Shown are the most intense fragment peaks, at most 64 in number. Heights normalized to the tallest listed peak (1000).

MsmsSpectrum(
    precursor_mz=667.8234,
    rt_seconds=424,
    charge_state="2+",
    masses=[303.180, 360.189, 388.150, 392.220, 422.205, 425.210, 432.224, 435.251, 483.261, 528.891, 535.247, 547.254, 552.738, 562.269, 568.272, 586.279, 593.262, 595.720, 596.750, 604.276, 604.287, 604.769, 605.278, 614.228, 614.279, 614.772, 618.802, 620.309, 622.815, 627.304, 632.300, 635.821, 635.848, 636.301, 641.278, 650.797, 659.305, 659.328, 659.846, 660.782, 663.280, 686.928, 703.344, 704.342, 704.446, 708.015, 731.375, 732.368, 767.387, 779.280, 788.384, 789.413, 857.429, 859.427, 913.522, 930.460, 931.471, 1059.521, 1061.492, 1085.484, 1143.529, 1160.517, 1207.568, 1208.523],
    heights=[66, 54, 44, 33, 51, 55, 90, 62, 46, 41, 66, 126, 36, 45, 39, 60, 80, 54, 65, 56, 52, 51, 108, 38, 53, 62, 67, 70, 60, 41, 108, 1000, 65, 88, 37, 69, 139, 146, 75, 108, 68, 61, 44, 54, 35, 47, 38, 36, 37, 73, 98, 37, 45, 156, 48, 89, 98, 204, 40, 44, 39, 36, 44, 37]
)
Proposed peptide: KM(ox)EAAGVAEEQR
Probability correct: 0.99
PTMs: oxidation on M2
Formula: C53H91N17O21S
Theoretical neutral mass: 1333.6296 Da
Precursor error: +2.0 ppm
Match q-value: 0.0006
Order taken from the database: K1-M2, A8-E9
Peak annotations:
635.821  p-CH4SO 2+
1059.521  y10
859.427  y8
659.305  p-NH3 2+
547.254  b5
632.300  y5
788.384  y7
931.471  y9 isotope
432.224  y3
930.460  y9
303.180  y2
604.276  b6
614.279  y5-H2O
388.150  b3-NH3
703.344  b7
731.375  y6
1160.517  b11

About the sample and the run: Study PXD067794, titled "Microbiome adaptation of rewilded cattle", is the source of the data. The sample comes from Bos taurus. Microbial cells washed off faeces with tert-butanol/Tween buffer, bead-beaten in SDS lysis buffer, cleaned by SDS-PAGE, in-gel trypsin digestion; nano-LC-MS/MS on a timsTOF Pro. Sample details: material: feces; setting: rewilded free-ranging herd, forest and coastal foraging; extract: microbial cell protein, in-gel tryptic digest. Proteins were cut into peptides with trypsin. The instrument used was timsTOF Pro.